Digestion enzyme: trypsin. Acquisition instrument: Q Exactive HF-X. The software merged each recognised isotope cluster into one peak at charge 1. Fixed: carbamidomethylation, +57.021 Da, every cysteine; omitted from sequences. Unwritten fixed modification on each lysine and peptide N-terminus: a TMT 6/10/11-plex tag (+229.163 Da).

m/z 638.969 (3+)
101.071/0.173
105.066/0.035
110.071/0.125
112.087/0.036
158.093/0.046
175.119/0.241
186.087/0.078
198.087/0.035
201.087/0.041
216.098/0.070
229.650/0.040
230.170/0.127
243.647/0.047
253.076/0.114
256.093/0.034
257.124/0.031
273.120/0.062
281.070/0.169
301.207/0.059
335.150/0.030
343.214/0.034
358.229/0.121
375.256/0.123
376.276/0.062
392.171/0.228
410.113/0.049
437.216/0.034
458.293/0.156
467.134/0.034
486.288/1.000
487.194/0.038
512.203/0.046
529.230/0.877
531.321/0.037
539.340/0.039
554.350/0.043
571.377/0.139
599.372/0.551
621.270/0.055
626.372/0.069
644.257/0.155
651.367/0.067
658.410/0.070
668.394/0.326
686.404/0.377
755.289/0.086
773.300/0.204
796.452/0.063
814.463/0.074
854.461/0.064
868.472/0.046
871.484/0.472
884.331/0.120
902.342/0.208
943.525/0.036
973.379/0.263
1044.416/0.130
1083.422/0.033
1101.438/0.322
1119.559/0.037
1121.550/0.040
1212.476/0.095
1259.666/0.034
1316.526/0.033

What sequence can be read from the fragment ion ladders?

The precursor at m/z 638.969 with charge 3+ has a neutral mass of 1913.885 Da.

y-ion series, C-terminus onward, starting at 19.018 (water plus a proton):
y1 175.119: +156.101 = R
y2 335.150: +160.031 = C(+57.02)
y3 392.171: +57.021 = G
y4 529.230: +137.059 = H
y5 644.257: +115.027 = D
y6 773.300: +129.043 = E
y7 902.342: +129.042 = E
y8 973.379: +71.037 = A
y9 1044.416: +71.037 = A
y10 1101.438: +57.022 = G
y12 1316.526: +215.088 = a mass that would fit N + T, or Q + S
Beyond the last y ion, up to the whole peptide (MH+): 598.37 = an unassigned stretch

b series, N-terminal residue first, counted from a proton (1.007):
b1 301.207: +300.200 = A with the terminal +229.16
b2 358.229: +57.022 = G
b3 486.288: +128.059 = Q
b4 599.372: +113.084 = L/I
b5 686.404: +87.032 = S
b6 814.463: +128.059 = Q
b7 871.484: +57.021 = G

The sequence assigned to this spectrum is AGQLSQGAAEEDHGCR, and its computed mass is 1913.885 Da. These steps cannot tell L from I.

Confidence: very strong
Fragment ions:
486.288  b3
529.230  y4
599.372  b4
871.484  b7
686.404  b5
668.394  b5-H2O
1101.438  y10
973.379  y8
175.119  y1
392.171  y3
902.342  y7
773.300  y6
101.071  imm(Q)
458.293  a3
644.257  y5
571.377  a4
1044.416  y9
230.170  cleaved tag
110.071  imm(H)
358.229  b2
884.331  y7-H2O
1212.476  y11-NH3
755.289  y6-H2O
186.087  internal GQ
814.463  b6
658.410  a5
216.098  internal SQ
854.461  b7-NH3
796.452  b6-H2O
273.120  internal SQG
301.207  b1
158.093  y1-NH3
512.203  y4-NH3
201.087  internal AE
487.194  y8²⁺
112.087  imm(R-NH3)
198.087  internal SQ-H2O
1316.526  y12
1083.422  y10-H2O
257.124  internal QGA
335.150  y2